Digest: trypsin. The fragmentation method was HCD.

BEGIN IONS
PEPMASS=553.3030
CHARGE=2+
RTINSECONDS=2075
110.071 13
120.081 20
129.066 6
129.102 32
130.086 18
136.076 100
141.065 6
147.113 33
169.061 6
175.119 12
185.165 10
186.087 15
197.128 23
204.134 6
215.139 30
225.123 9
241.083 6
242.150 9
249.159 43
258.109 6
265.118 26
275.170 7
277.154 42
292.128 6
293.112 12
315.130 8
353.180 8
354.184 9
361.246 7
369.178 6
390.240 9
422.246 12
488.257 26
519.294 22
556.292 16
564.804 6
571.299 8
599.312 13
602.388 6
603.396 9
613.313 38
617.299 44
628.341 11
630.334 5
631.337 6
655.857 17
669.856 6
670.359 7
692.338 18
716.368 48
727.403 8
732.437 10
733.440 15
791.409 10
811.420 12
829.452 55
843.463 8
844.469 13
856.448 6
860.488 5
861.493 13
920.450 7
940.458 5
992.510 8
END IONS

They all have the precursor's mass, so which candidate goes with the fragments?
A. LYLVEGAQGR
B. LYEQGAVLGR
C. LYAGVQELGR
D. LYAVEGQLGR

It's A: LYLVEGAQGR. Count of matched b and y ions: 8 for A, 4 for B, 4 for C and 4 for D.

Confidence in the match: 99%
Annotated peaks: imm Y 136.076, y1 175.119, a2 249.159, EGA internal 258.109, b2 277.154, b3 390.240, y5 488.257, y6 617.299, y7 716.368, y8 829.452, b8-H2O 856.448, y9 992.510